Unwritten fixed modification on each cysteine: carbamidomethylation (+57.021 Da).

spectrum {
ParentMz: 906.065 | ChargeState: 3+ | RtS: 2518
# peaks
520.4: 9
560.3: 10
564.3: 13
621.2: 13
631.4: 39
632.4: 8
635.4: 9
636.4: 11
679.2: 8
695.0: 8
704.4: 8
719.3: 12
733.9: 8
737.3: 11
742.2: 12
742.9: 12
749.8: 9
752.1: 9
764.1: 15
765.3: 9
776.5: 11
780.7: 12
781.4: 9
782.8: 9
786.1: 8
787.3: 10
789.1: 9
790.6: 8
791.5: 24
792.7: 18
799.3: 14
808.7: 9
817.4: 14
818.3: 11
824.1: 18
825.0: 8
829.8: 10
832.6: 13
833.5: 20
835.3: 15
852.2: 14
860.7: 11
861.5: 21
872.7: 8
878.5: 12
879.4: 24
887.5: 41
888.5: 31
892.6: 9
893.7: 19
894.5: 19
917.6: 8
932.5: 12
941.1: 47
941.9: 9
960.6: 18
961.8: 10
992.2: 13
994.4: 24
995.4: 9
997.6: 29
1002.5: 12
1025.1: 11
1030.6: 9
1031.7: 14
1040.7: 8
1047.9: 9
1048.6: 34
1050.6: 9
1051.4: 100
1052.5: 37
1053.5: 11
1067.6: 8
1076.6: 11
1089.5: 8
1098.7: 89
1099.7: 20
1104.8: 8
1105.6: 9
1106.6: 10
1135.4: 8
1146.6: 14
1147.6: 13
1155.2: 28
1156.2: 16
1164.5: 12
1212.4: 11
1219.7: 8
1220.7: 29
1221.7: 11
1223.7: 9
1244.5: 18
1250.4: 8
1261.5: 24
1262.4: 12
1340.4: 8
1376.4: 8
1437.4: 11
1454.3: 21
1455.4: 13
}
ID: NCM[+15.9949]LTSLCCGKNPLGDDEASATASK (secure)
Chemical formula: C106H178N32O43S4; Monoisotopic mass: 2715.1608 Da; Share of listed intensity explained: 26%; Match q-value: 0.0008; From protein: Rhodopsin (Rho, P51489); Protein's organism: Rattus norvegicus; Precursor neutral mass: 2715.173 Da; Order not fixed by the main ion series: N1-T5, C8-N12, D17-E18, S20-K25
Fragment ions: y6 (564.3) | y13(2+) (631.4) | y7 (635.4) | b5 (636.4) | b14(2+) (833.5) | y9 (879.4) | y18(2+) (941.1) | y10 (994.4) | y10 iso1 (995.4) | y19(2+) (997.6) | y11 (1051.4) | y11 iso1 (1052.5) | y12 (1164.5) | y13 (1261.5) | y13 iso1 (1262.4)

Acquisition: Sample from Rattus norvegicus. Recorded for this sample: strain: Brown Norway; material: retina. The peptides come from proteins digested with trypsin. Recorded on LTQ Orbitrap Velos. The fragment scans are low resolution (about ±0.5 m/z).